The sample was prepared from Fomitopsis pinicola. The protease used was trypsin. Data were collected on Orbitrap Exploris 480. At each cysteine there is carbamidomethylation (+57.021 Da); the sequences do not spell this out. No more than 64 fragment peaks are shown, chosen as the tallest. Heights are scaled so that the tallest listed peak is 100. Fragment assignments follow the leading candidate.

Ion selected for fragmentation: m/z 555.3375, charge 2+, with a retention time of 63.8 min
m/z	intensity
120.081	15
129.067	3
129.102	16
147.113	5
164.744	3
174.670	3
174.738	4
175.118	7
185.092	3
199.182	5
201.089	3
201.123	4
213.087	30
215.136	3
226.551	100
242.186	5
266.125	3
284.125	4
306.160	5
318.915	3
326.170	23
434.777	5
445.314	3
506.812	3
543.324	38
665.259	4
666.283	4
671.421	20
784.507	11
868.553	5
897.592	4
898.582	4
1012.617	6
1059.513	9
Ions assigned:
543.32,y5
213.09,b2
326.17,b3
671.42,y6
784.51,y7
175.12,y1
1012.62,y9
897.59,y8
506.81,y9²⁺
185.09,a2
Putative peptide: PDILKPTAVR
ID confidence: 0.99
Mods: none | Elemental formula: C50H88N14O14 | Monoisotopic mass: 1108.6604 Da | Precursor error: +0.0 ppm | Bond coverage: 6 of 9 | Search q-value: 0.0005 | Protein match: Cytochrome P450 (FOMPIDRAFT_1118911, S8EBB4) | Measured neutral mass: 1108.660 Da | Termini: one end was not made by the enzyme | Residues whose order the peaks leave open: P6-V9